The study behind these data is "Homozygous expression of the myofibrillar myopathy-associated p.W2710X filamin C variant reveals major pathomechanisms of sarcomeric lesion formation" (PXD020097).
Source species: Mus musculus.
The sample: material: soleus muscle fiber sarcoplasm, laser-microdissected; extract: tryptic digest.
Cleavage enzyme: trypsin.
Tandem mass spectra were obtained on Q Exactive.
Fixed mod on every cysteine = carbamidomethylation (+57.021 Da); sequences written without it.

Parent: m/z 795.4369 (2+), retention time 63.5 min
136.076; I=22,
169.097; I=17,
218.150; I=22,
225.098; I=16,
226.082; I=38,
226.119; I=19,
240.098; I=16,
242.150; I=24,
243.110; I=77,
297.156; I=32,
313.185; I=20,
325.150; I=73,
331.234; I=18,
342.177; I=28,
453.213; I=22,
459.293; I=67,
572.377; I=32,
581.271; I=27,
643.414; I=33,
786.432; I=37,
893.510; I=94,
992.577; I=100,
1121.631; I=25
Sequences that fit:
1) QNVQQVSYAIGALAK | 99%
Precursor mass error: +1.2 ppm
Explained intensity: 87%
Neutral mass: 1588.859 Da
Peptide ends: one end was not made by the enzyme
Fragment annotation:
- immonium Y, 136.08
- y2, 218.15
- b2-H2O, 225.10
- b2-NH3, 226.08
- internal-AIG, 242.15
- b2, 243.11
- internal-AIGA, 313.19
- b3-NH3, 325.15
- y3, 331.23
- b3, 342.18
- b4-NH3, 453.21
- y5, 459.29
- y6, 572.38
- b5-NH3, 581.27
- y7, 643.41
- precursor-H2O²⁺, 786.43
- y9, 893.51
- y10, 992.58